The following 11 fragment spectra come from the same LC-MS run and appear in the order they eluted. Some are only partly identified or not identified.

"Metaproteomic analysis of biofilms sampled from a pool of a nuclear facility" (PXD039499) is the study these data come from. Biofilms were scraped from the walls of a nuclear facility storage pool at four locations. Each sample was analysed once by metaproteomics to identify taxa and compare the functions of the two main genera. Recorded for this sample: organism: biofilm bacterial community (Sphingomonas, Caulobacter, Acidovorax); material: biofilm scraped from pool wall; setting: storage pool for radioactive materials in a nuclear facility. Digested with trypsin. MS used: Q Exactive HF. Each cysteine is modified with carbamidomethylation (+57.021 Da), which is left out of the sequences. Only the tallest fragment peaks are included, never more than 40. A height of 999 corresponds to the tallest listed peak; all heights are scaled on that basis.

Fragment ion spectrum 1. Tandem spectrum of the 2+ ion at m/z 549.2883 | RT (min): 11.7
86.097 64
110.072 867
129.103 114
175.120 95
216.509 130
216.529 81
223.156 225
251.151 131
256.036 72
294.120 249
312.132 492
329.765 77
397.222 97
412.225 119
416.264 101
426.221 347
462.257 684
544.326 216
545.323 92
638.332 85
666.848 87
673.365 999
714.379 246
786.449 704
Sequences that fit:
1. SSHIEQVAAR	99%
Bonds covered: 6 of 9
Assignments:
86.097 64 L/I immonium
110.072 867 H immonium
129.103 114 ?
175.120 95 y1
216.509 130 ?
216.529 81 ?
223.156 225 internal HI-CO
251.151 131 internal HI
256.036 72 ?
294.120 249 b3-H2O
312.132 492 b3
329.765 77 ?
397.222 97 ?
412.225 119 ?
416.264 101 y4
426.221 347 ?
462.257 684 y8++
544.326 216 y5
545.323 92 ?
638.332 85 ?
666.848 87 ?
673.365 999 y6
714.379 246 ?
786.449 704 y7

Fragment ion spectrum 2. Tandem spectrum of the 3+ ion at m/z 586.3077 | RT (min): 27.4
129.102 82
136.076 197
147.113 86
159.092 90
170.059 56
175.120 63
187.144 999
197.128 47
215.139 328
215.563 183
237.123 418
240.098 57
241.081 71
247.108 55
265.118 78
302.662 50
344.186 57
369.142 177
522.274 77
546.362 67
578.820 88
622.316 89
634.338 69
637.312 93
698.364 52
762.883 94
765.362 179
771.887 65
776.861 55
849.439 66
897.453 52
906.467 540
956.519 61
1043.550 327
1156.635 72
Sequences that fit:
1. TLEEQLSGDTHGLTKK	90%
Bonds covered: 7 of 15
Assignments:
129.102 82 y1-H2O
136.076 197 ?
147.113 86 y1
159.092 90 ?
170.059 56 ?
175.120 63 ?
187.144 999 a2
197.128 47 b2-H2O
215.139 328 b2
215.563 183 ?
237.123 418 ?
240.098 57 ?
241.081 71 ?
247.108 55 ?
265.118 78 ?
302.662 50 ?
344.186 57 b3
369.142 177 ?
522.274 77 y10++
546.362 67 y5
578.820 88 y11++
622.316 89 ?
634.338 69 y12-NH3++
637.312 93 ?
698.364 52 y13-H2O++
762.883 94 y14-H2O++
765.362 179 ?
771.887 65 y14++
776.861 55 ?
849.439 66 ?
897.453 52 ?
906.467 540 ?
956.519 61 y9
1043.550 327 y10
1156.635 72 y11

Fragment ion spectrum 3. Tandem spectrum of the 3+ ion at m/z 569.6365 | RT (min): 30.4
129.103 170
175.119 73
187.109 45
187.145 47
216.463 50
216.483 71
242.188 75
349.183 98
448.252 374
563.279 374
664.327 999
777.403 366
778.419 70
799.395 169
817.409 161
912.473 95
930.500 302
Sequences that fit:
1. LKQSDSGTLITDVSSR	98%
Bonds covered: 8 of 15
Assignments:
129.103 170 ?
175.119 73 y1
187.109 45 internal VS
187.145 47 ?
216.463 50 ?
216.483 71 ?
242.188 75 b2
349.183 98 y3
448.252 374 y4
563.279 374 y5
664.327 999 y6
777.403 366 y7
778.419 70 ?
799.395 169 b8-H2O
817.409 161 b8
912.473 95 b9-H2O
930.500 302 b9

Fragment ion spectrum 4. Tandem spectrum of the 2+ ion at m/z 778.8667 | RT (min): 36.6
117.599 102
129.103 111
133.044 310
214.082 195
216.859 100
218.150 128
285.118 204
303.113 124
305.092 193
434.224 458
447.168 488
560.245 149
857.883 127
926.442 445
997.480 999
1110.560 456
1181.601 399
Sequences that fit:
1. SGCAAIAYETVTDAK	99%
Bonds covered: 7 of 14
Assignments:
117.599 102 ?
129.103 111 y1-H2O
133.044 310 C(cam) immonium
214.082 195 ?
216.859 100 ?
218.150 128 y2
285.118 204 ?
303.113 124 internal CAA
305.092 193 b3
434.224 458 y4
447.168 488 b5
560.245 149 b6
857.883 127 ?
926.442 445 y8
997.480 999 y9
1110.560 456 y10
1181.601 399 y11

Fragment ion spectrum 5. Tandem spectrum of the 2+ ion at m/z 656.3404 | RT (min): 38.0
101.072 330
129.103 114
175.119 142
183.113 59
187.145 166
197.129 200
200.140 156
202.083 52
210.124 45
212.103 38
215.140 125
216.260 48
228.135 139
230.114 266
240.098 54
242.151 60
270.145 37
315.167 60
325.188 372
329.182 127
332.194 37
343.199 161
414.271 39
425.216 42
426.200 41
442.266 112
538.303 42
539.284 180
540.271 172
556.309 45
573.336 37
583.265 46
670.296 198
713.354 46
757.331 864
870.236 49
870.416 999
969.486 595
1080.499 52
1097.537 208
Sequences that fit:
1. ITQVISSCFTR	99%
Bonds covered: 7 of 10
Assignments:
101.072 330 Q immonium
129.103 114 ?
175.119 142 y1
183.113 59 ?
187.145 166 a2
197.129 200 b2-H2O
200.140 156 internal QV-CO
202.083 52 ?
210.124 45 ?
212.103 38 internal TQ-H2O
215.140 125 b2
216.260 48 ?
228.135 139 internal QV
230.114 266 internal TQ
240.098 54 ?
242.151 60 ?
270.145 37 ?
315.167 60 ?
325.188 372 b3-H2O
329.182 127 internal TQV
332.194 37 ?
343.199 161 b3
414.271 39 a4
425.216 42 ?
426.200 41 ?
442.266 112 b4
538.303 42 ?
539.284 180 ?
540.271 172 y9-H2O++
556.309 45 ?
573.336 37 ?
583.265 46 y4
670.296 198 y5
713.354 46 ?
757.331 864 y6
870.236 49 ?
870.416 999 y7
969.486 595 y8
1080.499 52 y9-NH3
1097.537 208 y9

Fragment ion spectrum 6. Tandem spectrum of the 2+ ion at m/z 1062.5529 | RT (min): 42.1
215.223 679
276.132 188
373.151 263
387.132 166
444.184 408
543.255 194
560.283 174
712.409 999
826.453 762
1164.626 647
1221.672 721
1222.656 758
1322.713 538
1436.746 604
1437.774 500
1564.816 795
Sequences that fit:
1. QFNAVQNTGPQLNPNGGVIR	90%
Bonds covered: 7 of 19
Assignments:
215.223 679 ?
276.132 188 b2
373.151 263 b3-NH3
387.132 166 ?
444.184 408 b4-NH3
543.255 194 b5-NH3
560.283 174 b5
712.409 999 y7
826.453 762 y8
1164.626 647 ?
1221.672 721 y12
1222.656 758 ?
1322.713 538 y13
1436.746 604 y14
1437.774 500 ?
1564.816 795 y15

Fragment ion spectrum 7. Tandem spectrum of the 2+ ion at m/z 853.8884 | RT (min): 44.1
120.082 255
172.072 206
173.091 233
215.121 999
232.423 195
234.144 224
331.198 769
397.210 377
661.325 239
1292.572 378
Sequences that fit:
1. TANGAGGDGDTFFVYSK	90%
Bonds covered: 4 of 16
Assignments:
120.082 255 F immonium
172.072 206 ?
173.091 233 b2
215.121 999 ?
232.423 195 ?
234.144 224 y2
331.198 769 ?
397.210 377 y3
661.325 239 ?
1292.572 378 y12

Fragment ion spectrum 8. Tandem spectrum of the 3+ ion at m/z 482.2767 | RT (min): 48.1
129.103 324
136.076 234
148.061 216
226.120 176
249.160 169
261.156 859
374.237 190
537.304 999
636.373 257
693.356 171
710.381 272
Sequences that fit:
1. TPGQVLNVVYLNK	70%
2. SPGQVLNIVYLNK	20%
Different peptides fit this precursor.
Assignments, assuming the first:
129.103 324 y1-H2O
136.076 234 Y immonium
148.061 216 ?
226.120 176 ?
249.160 169 ?
261.156 859 y2
374.237 190 y3
537.304 999 y4
636.373 257 y5
693.356 171 b7-NH3
710.381 272 b7

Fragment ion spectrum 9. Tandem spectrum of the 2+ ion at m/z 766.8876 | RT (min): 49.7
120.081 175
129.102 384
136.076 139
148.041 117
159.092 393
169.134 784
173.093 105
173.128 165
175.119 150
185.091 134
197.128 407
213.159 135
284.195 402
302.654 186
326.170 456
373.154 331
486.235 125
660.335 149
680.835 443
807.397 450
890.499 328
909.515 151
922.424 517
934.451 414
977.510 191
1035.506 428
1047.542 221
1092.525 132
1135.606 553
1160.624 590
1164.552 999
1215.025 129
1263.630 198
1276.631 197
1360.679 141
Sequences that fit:
1. ATPVELDFEQVER	90%
Bonds covered: 8 of 12
Assignments:
120.081 175 F immonium
129.102 384 ?
136.076 139 ?
148.041 117 ?
159.092 393 ?
169.134 784 ?
173.093 105 b2
173.128 165 ?
175.119 150 y1
185.091 134 ?
197.128 407 ?
213.159 135 ?
284.195 402 ?
302.654 186 ?
326.170 456 internal PVE
373.154 331 ?
486.235 125 ?
660.335 149 y5
680.835 443 y11++
807.397 450 y6
890.499 328 ?
909.515 151 ?
922.424 517 y7
934.451 414 ?
977.510 191 ?
1035.506 428 y8
1047.542 221 ?
1092.525 132 ?
1135.606 553 ?
1160.624 590 ?
1164.552 999 y9
1215.025 129 ?
1263.630 198 y10
1276.631 197 ?
1360.679 141 y11

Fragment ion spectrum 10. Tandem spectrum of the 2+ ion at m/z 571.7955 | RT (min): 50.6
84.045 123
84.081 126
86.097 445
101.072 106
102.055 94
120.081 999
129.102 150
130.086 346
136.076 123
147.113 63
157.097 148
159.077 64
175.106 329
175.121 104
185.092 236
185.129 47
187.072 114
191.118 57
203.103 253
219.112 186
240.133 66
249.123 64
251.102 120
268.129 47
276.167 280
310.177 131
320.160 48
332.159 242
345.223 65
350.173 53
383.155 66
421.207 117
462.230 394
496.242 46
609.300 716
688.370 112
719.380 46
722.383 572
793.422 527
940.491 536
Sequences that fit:
1. TTFALFGETR	99%
Bonds covered: 7 of 9
Assignments:
84.045 123 E-H2O immonium
84.081 126 ?
86.097 445 L/I immonium
101.072 106 ?
102.055 94 E immonium
120.081 999 F immonium
129.102 150 ?
130.086 346 ?
136.076 123 ?
147.113 63 ?
157.097 148 ?
159.077 64 internal GE-CO
175.106 329 a2
175.121 104 y1
185.092 236 b2-H2O
185.129 47 internal AL
187.072 114 internal GE
191.118 57 internal FA-CO
203.103 253 b2
219.112 186 internal FA
240.133 66 ?
249.123 64 internal TF
251.102 120 ?
268.129 47 ?
276.167 280 y2
310.177 131 ?
320.160 48 internal TFA
332.159 242 b3-H2O
345.223 65 ?
350.173 53 b3
383.155 66 ?
421.207 117 b4
462.230 394 y4
496.242 46 ?
609.300 716 y5
688.370 112 ?
719.380 46 ?
722.383 572 y6
793.422 527 y7
940.491 536 y8

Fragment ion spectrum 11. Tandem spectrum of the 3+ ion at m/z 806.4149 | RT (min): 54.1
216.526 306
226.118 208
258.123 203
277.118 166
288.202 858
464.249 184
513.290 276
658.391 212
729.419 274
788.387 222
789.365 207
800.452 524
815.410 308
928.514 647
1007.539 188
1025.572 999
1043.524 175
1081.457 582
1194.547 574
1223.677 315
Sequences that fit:
1. AWEQSDGHAVLPTPGAAAAIADLR	90%
Bonds covered: 9 of 23
Assignments:
216.526 306 ?
226.118 208 internal PGA
258.123 203 b2
277.118 166 ?
288.202 858 y2
464.249 184 ?
513.290 276 y11++
658.391 212 y6
729.419 274 y7
788.387 222 ?
789.365 207 ?
800.452 524 y8
815.410 308 ?
928.514 647 y10
1007.539 188 ?
1025.572 999 y11
1043.524 175 ?
1081.457 582 b10
1194.547 574 b11
1223.677 315 y13